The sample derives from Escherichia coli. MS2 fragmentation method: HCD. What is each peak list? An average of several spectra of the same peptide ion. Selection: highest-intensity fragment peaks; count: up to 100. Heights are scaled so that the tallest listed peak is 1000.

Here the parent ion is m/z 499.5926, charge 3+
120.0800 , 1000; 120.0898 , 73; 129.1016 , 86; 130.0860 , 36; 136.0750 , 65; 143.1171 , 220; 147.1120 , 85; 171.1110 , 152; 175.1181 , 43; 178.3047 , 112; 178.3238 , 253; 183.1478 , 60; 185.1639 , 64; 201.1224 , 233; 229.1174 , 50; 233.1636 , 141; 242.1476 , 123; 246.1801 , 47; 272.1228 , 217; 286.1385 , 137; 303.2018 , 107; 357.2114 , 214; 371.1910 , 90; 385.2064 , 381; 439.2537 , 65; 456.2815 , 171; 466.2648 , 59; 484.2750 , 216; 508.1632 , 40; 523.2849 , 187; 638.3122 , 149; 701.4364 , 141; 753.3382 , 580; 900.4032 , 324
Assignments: 147.1120 [y(1)], 246.1801 [y(2)], 303.2018 [y(3)], 466.2648 [y(4)], 523.2849 [y(5)], 638.3122 [y(6)], 753.3382 [y(7)], 900.4032 [y(8)], 272.1228 [b(3)], 385.2064 [b(4)], 484.2750 [b(5)], 130.0860 [y(1)-NH3], 129.1016 [a(2)], 357.2114 [a(4)], 456.2815 [a(5)], 201.1224 [internal DI-CO], 229.1174 [internal DI], 286.1385 [internal GDI], 120.0800 [imm F], 136.0750 [imm Y]
Candidate sequences:
1) VGDIVIFN(+0.98)DGYGVK	very strong, 99%
PTMs: deamidation on N8; Chemical formula: C69H105N15O22; Protein match: Co-chaperonin GroES (groES, P0A6F9); Position in protein: 61-74